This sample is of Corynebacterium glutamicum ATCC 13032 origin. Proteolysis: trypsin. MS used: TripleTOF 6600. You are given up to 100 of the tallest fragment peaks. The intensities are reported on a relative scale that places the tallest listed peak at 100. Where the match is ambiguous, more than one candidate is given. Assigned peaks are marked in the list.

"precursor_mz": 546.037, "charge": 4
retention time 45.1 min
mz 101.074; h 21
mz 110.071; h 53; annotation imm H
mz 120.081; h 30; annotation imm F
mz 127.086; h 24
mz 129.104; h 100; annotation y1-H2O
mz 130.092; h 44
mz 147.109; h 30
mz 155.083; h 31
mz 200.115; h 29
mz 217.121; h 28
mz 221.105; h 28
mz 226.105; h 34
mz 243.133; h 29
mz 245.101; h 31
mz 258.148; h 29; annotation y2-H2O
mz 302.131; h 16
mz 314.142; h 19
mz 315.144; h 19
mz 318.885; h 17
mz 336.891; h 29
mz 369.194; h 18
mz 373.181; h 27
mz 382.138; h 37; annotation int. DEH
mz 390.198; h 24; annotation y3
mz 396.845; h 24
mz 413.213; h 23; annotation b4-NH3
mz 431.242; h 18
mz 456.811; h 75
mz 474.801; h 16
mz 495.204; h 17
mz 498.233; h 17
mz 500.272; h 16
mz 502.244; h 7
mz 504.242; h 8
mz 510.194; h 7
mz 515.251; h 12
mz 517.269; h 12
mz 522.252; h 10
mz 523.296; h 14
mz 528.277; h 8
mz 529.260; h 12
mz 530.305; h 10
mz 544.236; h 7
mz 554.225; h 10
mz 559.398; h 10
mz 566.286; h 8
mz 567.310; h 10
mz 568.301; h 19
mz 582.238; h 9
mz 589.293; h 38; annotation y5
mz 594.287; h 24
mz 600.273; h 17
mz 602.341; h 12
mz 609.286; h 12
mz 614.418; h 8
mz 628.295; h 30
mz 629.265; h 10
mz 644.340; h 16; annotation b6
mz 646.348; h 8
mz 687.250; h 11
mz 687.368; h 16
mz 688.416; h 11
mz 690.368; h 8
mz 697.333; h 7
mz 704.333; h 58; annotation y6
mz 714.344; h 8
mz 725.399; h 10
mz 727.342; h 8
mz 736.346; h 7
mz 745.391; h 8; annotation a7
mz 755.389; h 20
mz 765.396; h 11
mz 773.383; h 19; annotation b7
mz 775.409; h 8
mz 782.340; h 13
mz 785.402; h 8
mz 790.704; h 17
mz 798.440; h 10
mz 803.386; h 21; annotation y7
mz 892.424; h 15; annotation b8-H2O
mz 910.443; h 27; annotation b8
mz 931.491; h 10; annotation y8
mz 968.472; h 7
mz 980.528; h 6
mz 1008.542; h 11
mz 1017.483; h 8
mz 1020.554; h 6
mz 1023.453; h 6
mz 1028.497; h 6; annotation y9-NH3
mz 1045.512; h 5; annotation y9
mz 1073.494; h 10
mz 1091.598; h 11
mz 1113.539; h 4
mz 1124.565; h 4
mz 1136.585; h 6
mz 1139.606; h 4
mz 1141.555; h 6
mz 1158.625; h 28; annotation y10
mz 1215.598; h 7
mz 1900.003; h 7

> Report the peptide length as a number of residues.
Peptide length = 19 residues.

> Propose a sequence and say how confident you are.
KGPFVDEHLLNKVDAQNEK
How sure: very strong, 99%